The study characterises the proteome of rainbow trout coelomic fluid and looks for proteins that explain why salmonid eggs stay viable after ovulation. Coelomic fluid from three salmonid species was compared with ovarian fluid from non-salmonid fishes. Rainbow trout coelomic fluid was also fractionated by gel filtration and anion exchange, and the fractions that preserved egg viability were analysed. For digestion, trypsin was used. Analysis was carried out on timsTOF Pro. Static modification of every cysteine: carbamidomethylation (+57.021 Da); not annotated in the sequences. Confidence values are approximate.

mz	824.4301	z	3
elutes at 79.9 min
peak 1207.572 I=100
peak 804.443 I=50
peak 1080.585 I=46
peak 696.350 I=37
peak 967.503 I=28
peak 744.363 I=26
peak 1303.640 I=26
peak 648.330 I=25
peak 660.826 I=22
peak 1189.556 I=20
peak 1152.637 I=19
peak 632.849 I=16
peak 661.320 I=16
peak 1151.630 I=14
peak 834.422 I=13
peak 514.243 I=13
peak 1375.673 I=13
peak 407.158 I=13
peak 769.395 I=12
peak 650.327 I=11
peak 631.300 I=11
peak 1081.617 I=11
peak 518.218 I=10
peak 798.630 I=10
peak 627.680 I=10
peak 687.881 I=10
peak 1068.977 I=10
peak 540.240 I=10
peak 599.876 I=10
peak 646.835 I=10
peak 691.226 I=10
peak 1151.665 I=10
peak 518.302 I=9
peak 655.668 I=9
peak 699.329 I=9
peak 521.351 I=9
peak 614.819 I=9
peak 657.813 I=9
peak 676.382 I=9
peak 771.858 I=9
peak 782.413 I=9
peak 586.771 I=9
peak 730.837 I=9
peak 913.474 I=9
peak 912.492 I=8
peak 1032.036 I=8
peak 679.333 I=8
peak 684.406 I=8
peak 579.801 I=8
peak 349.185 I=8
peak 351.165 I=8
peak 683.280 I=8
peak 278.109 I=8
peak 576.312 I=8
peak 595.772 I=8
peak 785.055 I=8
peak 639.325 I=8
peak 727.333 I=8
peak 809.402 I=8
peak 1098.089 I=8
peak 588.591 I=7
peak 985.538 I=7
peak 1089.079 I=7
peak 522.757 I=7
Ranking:
#1 YNEKLPYGNQLALYQILESSK (0.99)
Modified residues: none
Monoisotopic mass: 2470.2744 Da
Precursor error: -2.4 ppm
Share of listed intensity explained: 60%
Precursor neutral mass: 2470.268 Da
Order taken from the database: Y1-N2, K4-L5, P6-Y7, G8-Q10, I16-K21
Interpreted peaks:
peak 1207.572 I=100 b10+
peak 804.443 I=50 y7+
peak 1080.585 I=46 y9+
peak 696.350 I=37 b12++
peak 967.503 I=28 y8+
peak 744.363 I=26 b13-NH3++
peak 1303.640 I=26 b11-NH3+
peak 648.330 I=25 b5+
peak 660.826 I=22 b11++
peak 1189.556 I=20 b10-H2O+
peak 1152.637 I=19 y10+ iso1
peak 632.849 I=16 y11++
peak 661.320 I=16 none
peak 1151.630 I=14 y10+
peak 834.422 I=13 b14++
peak 514.243 I=13 none
peak 1375.673 I=13 none
peak 407.158 I=13 b3+
peak 769.395 I=12 none
peak 650.327 I=11 none
peak 631.300 I=11 b5-NH3+
peak 1081.617 I=11 none
peak 518.218 I=10 b4-NH3+
peak 798.630 I=10 none
peak 627.680 I=10 none
peak 687.881 I=10 y12-H2O++
peak 1068.977 I=10 none
peak 540.240 I=10 none
peak 599.876 I=10 none
peak 646.835 I=10 none
peak 691.226 I=10 none
peak 1151.665 I=10 none
peak 518.302 I=9 none
peak 655.668 I=9 none
peak 699.329 I=9 none
peak 521.351 I=9 none
peak 614.819 I=9 none
peak 657.813 I=9 none
peak 676.382 I=9 y6+
peak 771.858 I=9 none
peak 782.413 I=9 y14++
peak 586.771 I=9 none
peak 730.837 I=9 none
peak 913.474 I=9 none
peak 912.492 I=8 y16++
peak 1032.036 I=8 none
peak 679.333 I=8 none
peak 684.406 I=8 none
peak 579.801 I=8 none
peak 349.185 I=8 none
peak 351.165 I=8 none
peak 683.280 I=8 none
peak 278.109 I=8 b2+
peak 576.312 I=8 y10++
peak 595.772 I=8 b10-NH3++
peak 785.055 I=8 none
peak 639.325 I=8 none
peak 727.333 I=8 none
peak 809.402 I=8 none
peak 1098.089 I=8 none
peak 588.591 I=7 none
peak 985.538 I=7 none
peak 1089.079 I=7 y19-NH3++
peak 522.757 I=7 none